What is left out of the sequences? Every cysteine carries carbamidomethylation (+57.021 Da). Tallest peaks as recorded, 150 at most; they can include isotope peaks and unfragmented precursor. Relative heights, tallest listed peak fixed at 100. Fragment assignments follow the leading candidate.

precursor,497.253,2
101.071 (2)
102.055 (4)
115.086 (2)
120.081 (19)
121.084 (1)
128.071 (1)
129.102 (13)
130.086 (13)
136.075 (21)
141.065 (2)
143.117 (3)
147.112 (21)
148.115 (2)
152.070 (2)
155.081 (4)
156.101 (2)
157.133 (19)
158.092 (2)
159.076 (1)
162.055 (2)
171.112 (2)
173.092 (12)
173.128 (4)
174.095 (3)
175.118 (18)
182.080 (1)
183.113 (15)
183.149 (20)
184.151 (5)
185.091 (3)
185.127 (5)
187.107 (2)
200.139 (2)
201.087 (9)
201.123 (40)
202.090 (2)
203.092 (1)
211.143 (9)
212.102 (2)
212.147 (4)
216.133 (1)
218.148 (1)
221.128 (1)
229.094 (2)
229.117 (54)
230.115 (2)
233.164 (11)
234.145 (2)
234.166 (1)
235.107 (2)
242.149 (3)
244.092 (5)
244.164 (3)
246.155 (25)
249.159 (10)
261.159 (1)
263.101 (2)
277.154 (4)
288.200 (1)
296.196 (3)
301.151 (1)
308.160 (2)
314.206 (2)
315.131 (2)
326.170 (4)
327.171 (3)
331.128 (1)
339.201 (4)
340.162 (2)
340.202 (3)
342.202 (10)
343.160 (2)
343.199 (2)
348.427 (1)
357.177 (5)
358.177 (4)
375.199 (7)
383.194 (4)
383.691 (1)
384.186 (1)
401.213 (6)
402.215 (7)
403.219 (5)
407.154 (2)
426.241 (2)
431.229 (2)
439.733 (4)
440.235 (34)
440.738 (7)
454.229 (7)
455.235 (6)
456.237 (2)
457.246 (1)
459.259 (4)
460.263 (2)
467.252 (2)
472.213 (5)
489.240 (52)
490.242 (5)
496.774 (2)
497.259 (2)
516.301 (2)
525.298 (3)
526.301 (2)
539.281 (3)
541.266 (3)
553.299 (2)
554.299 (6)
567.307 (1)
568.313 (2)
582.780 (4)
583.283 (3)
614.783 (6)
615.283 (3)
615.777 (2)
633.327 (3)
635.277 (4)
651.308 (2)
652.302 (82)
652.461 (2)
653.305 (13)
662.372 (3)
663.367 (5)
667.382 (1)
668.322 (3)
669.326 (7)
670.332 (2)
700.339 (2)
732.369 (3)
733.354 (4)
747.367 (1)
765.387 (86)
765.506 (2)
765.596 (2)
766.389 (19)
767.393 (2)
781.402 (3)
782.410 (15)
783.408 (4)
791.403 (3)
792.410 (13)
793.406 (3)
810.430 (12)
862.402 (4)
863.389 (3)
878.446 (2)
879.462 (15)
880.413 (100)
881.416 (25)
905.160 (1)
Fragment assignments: 175.118 y1 +R, 246.155 y2 +A, 375.199 y3 +E, 489.240 y4 +N, 652.302 y5 +Y, 765.387 y6 +L, 383.194 y6++, 880.413 y7 +D, 229.117 b2 +ID, 342.202 b3 +L, 158.092 y1-NH3, 472.213 y4-NH3, 635.277 y5-NH3, 862.402 y7-H2O, 863.389 y7-NH3, 201.123 a2, 314.206 a3, 173.092 internal EA-CO, 201.087 internal EA, 244.092 internal NE, 249.159 internal LY-CO, 277.154 internal LY, 315.131 internal NEA, 407.154 internal YNE, 102.055 imm(E), 136.075 imm(Y), 174.095 internal EA-CO isotope, 202.090 internal EA isotope, 490.242 y4 isotope, 653.305 y5 isotope, 766.389 y6 isotope, 767.393 y6 2nd isotope, 881.416 y7 isotope
Peptide call: IDLYNEAR - near certain, 99%
Elemental formula: C43H68N12O15 | Explained intensity: 55% | Backbone bonds with an ion: 7 of 7 | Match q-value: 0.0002 | Taxon: Marchantia polymorpha | Residues whose order the peaks leave open: none

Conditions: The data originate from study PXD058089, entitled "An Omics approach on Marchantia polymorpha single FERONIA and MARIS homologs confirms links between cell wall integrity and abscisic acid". Sample species: Marchantia polymorpha. Recorded for this sample: run type: fraction series; material: thallus with rhizoids; pooled conditions: Tak-1, Tak-2, Mpfer-1, Mpmri-1; extract: strong cation exchange fractionation; fraction: SCX fraction 6. The protein sample was treated with trypsin for digestion. Fragmentation: HCD; instrument: Q Exactive Plus.